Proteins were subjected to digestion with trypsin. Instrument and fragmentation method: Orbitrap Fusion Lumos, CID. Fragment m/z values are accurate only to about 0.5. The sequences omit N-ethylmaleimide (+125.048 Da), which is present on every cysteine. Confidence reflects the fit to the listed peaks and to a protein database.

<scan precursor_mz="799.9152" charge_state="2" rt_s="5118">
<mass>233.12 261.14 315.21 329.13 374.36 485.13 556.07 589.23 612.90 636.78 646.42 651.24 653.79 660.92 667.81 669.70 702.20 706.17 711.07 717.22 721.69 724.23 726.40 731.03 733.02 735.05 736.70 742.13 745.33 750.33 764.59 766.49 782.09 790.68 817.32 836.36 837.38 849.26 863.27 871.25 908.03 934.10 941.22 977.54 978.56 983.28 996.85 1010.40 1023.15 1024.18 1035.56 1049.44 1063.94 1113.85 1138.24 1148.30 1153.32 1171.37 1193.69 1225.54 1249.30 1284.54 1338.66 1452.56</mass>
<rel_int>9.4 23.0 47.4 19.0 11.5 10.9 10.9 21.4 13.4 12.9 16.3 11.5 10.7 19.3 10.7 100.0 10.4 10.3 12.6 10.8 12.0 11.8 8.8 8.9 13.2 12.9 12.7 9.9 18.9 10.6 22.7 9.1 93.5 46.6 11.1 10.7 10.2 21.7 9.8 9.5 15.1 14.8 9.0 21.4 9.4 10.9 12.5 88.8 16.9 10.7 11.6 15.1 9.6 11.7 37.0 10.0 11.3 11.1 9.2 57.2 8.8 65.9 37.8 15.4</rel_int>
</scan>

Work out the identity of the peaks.
315.21 y3
485.13 y5
556.07 y6
782.09 y8
1010.40 y9
1138.24 y10
1225.54 y11
1338.66 y12
669.70 y12++
726.40 y13++
261.14 b2
374.36 b3
589.23 b5
817.32 b6
1171.37 b10
1284.54 b11
1452.56 b13
1153.32 b10-H2O
233.12 a2
790.68 parent-H2O++

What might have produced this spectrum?
FILSQCPEAGLPAK [99%]